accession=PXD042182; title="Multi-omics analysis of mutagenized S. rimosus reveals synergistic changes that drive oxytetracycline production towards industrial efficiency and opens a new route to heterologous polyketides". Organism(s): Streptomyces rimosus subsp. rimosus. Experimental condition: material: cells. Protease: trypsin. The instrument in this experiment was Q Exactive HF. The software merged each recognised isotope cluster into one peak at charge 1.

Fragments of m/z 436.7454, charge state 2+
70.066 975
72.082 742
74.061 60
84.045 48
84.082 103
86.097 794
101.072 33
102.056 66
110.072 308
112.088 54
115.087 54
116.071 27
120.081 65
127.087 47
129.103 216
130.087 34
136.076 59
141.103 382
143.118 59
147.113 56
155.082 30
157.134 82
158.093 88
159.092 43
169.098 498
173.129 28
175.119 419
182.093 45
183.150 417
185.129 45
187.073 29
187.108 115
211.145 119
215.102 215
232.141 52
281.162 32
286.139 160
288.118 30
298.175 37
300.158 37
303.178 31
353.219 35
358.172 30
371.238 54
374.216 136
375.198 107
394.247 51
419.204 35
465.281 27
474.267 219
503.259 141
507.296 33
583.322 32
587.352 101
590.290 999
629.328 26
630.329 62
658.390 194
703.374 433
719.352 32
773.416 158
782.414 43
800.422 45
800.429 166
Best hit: VDALVAER - confident
Modified residues: none; Mass error: -0.1 ppm; Matched intensity: 36%
Fragment matches: 72.08 (V immonium), 84.05 (E-H2O immonium), 86.10 (L/I immonium), 102.06 (E immonium), 112.09 (R-NH3 immonium), 158.09 (y1-NH3), 175.12 (y1), 187.11 (a2), 215.10 (b2), 286.14 (b3), 300.16 (internal-DAL), 358.17 (y3-NH3), 375.20 (y3), 474.27 (y4), 587.35 (y5), 658.39 (y6), 773.42 (y7)